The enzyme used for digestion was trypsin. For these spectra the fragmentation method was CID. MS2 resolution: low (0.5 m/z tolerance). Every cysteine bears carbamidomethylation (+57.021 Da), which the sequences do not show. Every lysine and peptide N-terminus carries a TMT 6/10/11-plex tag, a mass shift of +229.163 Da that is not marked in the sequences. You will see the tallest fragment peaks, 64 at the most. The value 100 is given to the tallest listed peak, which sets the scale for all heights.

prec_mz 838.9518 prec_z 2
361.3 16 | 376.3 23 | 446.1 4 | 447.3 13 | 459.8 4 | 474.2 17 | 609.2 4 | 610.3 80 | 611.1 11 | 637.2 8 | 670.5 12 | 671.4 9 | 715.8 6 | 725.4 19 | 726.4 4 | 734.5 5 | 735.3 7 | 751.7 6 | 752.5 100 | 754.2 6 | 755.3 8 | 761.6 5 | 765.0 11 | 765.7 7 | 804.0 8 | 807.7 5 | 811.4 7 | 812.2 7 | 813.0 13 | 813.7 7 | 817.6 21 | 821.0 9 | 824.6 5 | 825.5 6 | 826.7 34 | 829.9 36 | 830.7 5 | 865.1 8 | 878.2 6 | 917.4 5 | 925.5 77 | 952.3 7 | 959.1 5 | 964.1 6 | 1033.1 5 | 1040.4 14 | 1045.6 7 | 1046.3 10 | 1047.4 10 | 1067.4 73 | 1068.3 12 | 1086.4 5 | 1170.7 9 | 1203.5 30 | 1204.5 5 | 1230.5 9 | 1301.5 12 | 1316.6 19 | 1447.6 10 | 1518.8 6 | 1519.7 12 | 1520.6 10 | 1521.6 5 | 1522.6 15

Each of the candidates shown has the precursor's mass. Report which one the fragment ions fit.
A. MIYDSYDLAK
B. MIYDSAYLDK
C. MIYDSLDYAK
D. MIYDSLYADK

Option C: MIYDSLDYAK.

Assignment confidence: 99%
Peaks accounted for:
* 752.5 = b4
* 610.3 = y3
* 925.5 = y6
* 1067.4 = b7
* 829.9 = precursor-H2O^2
* 1203.5 = y8
* 376.3 = y1
* 725.4 = y4
* 1316.6 = y9
* 474.2 = b2
* 361.3 = b1
* 1040.4 = y7
* 447.3 = y2
* 1301.5 = b9
* 1068.3 = b7 isotope
* 611.1 = y3 isotope
* 1230.5 = b8
* 637.2 = b3
* 952.3 = b6
* 811.4 = a5
* 734.5 = b4-H2O
* 1204.5 = y8 isotope
* 726.4 = y4 isotope
* 609.2 = a3
* 446.1 = a2